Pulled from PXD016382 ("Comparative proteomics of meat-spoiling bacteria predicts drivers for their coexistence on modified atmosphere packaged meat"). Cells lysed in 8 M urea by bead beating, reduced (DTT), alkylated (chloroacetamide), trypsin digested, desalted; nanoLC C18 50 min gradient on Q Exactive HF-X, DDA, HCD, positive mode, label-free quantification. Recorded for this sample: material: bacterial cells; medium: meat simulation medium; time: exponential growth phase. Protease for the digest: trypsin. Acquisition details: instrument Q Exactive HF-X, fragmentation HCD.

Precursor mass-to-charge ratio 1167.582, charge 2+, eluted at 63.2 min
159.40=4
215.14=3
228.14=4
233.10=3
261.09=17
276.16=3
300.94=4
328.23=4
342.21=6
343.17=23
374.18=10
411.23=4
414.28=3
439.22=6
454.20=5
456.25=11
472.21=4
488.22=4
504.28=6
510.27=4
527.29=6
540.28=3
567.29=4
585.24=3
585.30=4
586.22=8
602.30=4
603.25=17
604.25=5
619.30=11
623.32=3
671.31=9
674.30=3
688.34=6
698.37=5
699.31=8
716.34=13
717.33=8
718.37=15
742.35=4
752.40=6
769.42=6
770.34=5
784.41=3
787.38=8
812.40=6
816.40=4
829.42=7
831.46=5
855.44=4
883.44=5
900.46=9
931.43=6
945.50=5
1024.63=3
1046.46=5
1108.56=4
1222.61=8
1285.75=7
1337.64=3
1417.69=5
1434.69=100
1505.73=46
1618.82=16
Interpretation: MELNDLLAPDNYNIVDDIEK (99%)
PTMs: none
Chemical formula: C101H160N24O37S
Theoretical neutral mass: 2333.1097 Da
Bond coverage: 16 of 19
Neutral mass: 2333.149 Da
Order not shown by the fragments: M1-E2, D17-I18, E19-K20
Fragment annotation: 228.14 (internal LN) | 233.10 (a2+) | 261.09 (b2+) | 276.16 (y2+) | 342.21 (internal DLL) | 343.17 (internal LND) | 374.18 (b3+) | 456.25 (internal LNDL) | 472.21 (internal ELND) | 488.22 (b4+) | 504.28 (y4+) | 585.24 (b5-H2O+) | 586.22 (b5-NH3+) | 603.25 (b5+) | 604.25 (internal PDNYN) | 619.30 (y5+) | 688.34 (a6+) | 699.31 (b6-NH3+) | 716.34 (b6+) | 717.33 (internal PDNYNI) | 718.37 (y6+) | 812.40 (b7-NH3+) | 829.42 (b7+) | 831.46 (y7+) | 883.44 (b8-NH3+) | 900.46 (b8+) | 945.50 (y8+) | 1108.56 (y9+) | 1222.61 (y10+) | 1337.64 (y11+) | 1434.69 (y12+) | 1505.73 (y13+) | 1618.82 (y14+)